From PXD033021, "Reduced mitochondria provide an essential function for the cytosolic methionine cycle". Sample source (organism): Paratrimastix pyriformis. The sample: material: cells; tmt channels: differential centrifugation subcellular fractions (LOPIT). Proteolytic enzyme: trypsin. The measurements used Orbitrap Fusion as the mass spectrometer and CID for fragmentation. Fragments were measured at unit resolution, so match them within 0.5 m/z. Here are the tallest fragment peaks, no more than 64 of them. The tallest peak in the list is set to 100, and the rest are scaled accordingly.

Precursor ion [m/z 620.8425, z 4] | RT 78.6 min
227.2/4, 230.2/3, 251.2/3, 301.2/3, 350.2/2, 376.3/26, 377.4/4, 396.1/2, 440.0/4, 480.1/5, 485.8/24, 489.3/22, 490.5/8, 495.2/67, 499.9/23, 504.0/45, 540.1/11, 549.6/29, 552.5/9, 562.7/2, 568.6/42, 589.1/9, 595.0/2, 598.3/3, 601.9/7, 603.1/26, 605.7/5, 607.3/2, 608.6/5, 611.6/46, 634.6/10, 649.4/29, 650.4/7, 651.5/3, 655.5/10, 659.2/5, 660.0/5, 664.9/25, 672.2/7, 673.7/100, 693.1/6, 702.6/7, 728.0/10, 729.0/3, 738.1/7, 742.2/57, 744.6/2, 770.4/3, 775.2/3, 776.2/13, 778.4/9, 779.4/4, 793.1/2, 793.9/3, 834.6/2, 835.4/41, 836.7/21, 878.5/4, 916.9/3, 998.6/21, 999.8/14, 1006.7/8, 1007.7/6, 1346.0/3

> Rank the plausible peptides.
(+229.16)-LRPNPAQPELHYGEC(+57.02)LK(+229.16)
Certainty: 99%

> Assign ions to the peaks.
- b_10 2+, 673.7
- b_11 3+, 495.2
- b_11 2+, 742.2
- b_14 3+, 611.6
- b_7 2+, 504.0
- b_13 3+ or y_7 2+, 568.6
- y_5, 835.4
- y_3, 649.4
- b_12 3+, 549.6
- y_1, 376.3
- y_6 2+, 499.9
- y_2, 489.3
- y_6, 998.6
- y_6 iso1, 999.8
- y_4, 778.4
- b_8 2+, 552.5
- b_7, 1006.7
- y_2 iso1, 490.5
- y_10 2+, 738.1
- y_3 iso1, 650.4
- b_7 iso1, 1007.7
- y_1 iso1, 377.4
- b_6, 878.5

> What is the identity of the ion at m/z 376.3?
m/z 376.3: y_1, the last residue (K), charge 1+.